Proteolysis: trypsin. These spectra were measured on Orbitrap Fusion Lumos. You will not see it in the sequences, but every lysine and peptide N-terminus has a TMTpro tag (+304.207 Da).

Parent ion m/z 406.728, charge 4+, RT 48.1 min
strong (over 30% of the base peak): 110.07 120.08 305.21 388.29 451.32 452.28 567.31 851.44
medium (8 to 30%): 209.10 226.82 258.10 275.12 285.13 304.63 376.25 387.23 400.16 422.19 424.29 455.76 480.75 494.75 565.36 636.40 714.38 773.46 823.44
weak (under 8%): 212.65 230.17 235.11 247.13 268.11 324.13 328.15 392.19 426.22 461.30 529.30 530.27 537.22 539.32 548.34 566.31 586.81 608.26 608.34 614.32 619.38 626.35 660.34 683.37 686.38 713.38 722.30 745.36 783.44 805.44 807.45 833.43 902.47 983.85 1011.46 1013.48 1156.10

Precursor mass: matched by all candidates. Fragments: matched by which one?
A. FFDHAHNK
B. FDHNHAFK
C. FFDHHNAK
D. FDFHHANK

Option D. Ion matches (b and y): 11 for A, 5 for B, 11 for C and 15 for D.

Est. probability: 0.99
Interpreted peaks: 305.21 -> whole tag, 110.07 -> H immonium, 120.08 -> F immonium, 567.31 -> b(2), 851.44 -> b(4), 451.32 -> y(1), 452.28 -> b(1), 565.36 -> y(2), 636.40 -> y(3), 714.38 -> b(3), 387.23 -> y(4)^2, 494.75 -> b(5)^2, 275.12 -> HH internal, 455.76 -> y(5)^2, 823.44 -> a(4), 424.29 -> a(1), 400.16 -> DFH internal, 422.19 -> FHH internal, 285.13 -> FH internal, 209.10 -> HA internal, 773.46 -> y(4), 426.22 -> b(4)^2, 539.32 -> a(2), 686.38 -> a(3), 530.27 -> b(6)^2, 247.13 -> HH-CO internal, 529.30 -> y(6)^2, 548.34 -> y(2)-NH3, 833.43 -> b(4)-H2O, 586.81 -> y(7)^2, 537.22 -> DFHH internal, 619.38 -> y(3)-NH3